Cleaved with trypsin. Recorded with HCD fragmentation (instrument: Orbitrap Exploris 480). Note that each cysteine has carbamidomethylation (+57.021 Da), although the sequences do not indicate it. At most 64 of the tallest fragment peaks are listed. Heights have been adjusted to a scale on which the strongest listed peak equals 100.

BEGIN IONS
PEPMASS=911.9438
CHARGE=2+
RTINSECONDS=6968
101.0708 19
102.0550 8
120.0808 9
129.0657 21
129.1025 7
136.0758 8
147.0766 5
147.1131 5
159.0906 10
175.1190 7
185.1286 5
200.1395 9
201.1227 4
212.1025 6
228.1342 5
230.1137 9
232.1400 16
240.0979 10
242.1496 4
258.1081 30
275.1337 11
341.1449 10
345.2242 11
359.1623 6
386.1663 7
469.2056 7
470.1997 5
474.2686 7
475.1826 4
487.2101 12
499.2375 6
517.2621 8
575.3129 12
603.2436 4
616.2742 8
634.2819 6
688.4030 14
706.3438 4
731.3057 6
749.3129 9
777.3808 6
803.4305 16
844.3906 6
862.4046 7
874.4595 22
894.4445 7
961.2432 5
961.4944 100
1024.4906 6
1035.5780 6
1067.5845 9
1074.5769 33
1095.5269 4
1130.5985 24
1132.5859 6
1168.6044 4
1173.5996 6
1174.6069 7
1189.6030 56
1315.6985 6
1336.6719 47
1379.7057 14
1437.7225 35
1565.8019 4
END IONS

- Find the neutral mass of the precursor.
  Result 1821.873 Da; calc: (m/z − 1.00728) × 2.

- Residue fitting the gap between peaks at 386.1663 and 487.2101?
  The gap comes to 101.0438. The residue that fits is threonine (T), residue mass 101.0477.

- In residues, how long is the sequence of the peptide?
  Residues: 17.

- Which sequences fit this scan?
  #1 GAEQTFDISADLTELGR | very strong, 99%

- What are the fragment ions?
  y_9 961.4944, y_11 1189.6030, y_12 1336.6719, y_13 1437.7225, y_10 1074.5769, b_3 258.1081, y_8 874.4595, b_2 129.0657, a_2 101.0708, y_2 232.1400, y_7 803.4305, y_6 688.4030, b_5 487.2101, y_5 575.3129, y_3 345.2242, b_3-H2O 240.0979, imm(F) 120.0808, b_7 749.3129, a_3 230.1137, b_6-H2O 616.2742, imm(E) 102.0550, b_4 386.1663, y_1 175.1190, y_4 474.2686, b_5-H2O 469.2056, b_6 634.2819, b_8-H2O 844.3906, b_7-H2O 731.3057, IS internal 201.1227

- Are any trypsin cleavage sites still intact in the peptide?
  The peptide contains none.

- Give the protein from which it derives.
  Pseudouridine-5'-phosphate glycosidase 2 (psuG2, Q1M4T3, Rhizobium johnstonii), residues 133 to 149 (shared; other genes: 1).